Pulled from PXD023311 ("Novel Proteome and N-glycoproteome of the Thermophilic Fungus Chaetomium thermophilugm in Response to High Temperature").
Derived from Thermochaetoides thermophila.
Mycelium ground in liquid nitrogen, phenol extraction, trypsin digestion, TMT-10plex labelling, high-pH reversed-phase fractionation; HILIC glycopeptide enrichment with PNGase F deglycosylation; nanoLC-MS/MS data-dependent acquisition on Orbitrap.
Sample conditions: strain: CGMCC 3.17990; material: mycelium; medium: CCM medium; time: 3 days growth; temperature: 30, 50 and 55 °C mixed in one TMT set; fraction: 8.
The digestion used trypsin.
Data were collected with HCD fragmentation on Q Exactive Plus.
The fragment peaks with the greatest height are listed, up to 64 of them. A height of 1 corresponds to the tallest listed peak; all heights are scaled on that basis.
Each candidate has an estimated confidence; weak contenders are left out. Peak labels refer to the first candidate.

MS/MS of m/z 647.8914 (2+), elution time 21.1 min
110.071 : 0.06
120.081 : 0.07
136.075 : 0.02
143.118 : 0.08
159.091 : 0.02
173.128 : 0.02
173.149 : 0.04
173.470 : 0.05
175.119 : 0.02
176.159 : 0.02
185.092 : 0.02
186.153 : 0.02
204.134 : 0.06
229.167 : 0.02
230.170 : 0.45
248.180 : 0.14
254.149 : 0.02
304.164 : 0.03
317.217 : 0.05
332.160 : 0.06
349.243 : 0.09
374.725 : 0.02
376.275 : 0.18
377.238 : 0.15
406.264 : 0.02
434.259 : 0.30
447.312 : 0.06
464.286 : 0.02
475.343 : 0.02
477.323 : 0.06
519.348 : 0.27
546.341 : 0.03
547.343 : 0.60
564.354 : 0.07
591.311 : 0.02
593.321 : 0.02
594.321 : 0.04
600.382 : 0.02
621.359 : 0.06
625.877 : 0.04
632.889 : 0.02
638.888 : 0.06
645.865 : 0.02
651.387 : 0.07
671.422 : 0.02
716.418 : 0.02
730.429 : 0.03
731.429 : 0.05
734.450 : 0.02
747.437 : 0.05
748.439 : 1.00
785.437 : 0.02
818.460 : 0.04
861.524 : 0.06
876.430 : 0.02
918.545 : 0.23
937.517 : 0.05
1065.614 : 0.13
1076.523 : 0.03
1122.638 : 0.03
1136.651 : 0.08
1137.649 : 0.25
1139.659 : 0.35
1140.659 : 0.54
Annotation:
* 120.081 = F immonium
* 185.092 = int(PS)
* 230.170 = tag ion
* 349.243 = a1
* 374.725 = y5++
* 376.275 = y1
* 377.238 = b1
* 406.264 = a2
* 434.259 = b2
* 477.323 = y2
* 519.348 = a3
* 546.341 = y3-H2O
* 547.343 = b3
* 564.354 = y3
* 638.888 = precursor-H2O++
* 651.387 = y4
* 730.429 = y5-H2O
* 731.429 = b5
* 748.439 = y5
* 818.460 = b6
* 861.524 = y6
* 918.545 = y7
Putative peptide: [TMT6plex]-FGLPSSTK[TMT6plex]
ID confidence: 0.99
Calculated monoisotopic mass: 1293.7698 Da
Bonds covered: 7 of 7
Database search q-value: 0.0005
Order taken from the database: none